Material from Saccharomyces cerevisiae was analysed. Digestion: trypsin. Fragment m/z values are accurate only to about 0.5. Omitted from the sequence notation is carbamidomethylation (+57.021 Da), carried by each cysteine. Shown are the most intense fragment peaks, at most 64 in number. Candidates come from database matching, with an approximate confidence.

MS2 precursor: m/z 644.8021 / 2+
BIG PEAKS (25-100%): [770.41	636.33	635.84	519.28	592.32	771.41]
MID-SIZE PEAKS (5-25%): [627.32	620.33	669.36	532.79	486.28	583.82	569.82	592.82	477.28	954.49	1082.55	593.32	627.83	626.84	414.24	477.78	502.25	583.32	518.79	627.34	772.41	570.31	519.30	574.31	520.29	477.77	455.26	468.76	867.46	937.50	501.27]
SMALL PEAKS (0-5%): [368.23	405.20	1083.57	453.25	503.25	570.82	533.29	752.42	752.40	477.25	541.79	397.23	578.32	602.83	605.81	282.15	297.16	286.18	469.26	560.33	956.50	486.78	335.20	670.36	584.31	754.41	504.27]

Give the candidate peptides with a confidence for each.
KPENAETPSQTS
P(correct): 0.99
Other candidates: none close

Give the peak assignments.
335.20: y3, 405.20: y4-NH3, 469.26: b4, 477.78: b9 2+, 501.27: y5-H2O, 502.25: y5-NH3, 519.28: y5, 592.32: b11 2+, 620.33: y6, 635.84: precursor-H2O 2+, 669.36: b6, 670.36: b6 isotope, 752.42: b7-H2O, 770.41: b7, 771.41: b7 isotope, 867.46: b8, 937.50: b9-NH3, 954.49: b9, 1082.55: b10, 1083.57: b10 isotope

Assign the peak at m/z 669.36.
m/z 669.36 corresponds to b6, i.e. the first 6 residues (KPENAE), charge 1+.

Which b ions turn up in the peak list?
b4, b6, b7, b8, b9, b10 and b11.

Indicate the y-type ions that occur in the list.
y3, y5 and y6.

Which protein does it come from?
Sterol 24-C-methyltransferase ERG6 (ERG6, P25087), residues 367 to 378.